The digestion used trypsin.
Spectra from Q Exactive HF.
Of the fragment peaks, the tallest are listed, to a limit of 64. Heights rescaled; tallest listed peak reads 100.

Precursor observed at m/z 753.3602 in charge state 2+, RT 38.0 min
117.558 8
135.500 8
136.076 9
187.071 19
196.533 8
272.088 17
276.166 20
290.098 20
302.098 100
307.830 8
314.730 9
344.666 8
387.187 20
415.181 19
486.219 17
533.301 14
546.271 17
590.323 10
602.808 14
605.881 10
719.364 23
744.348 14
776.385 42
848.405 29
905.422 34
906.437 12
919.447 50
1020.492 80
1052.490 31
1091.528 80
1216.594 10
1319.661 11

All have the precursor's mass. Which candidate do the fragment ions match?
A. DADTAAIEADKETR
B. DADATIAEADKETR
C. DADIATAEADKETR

It is C, DADIATAEADKETR. Looking at matched b and y ions, we get 8 for A, 9 for B and 14 for C.

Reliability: 0.99
Matched peaks: {"y2": 276.166, "y4": 533.301, "y6": 719.364, "y7": 848.405, "y8": 919.447, "y9": 1020.492, "y10": 1091.528, "y10(2+)": 546.271, "y11(2+)": 602.808, "y12": 1319.661, "b2": 187.071, "b3": 302.098, "b4": 415.181, "b5": 486.219, "a4": 387.187, "precursor-18(2+)": 744.348}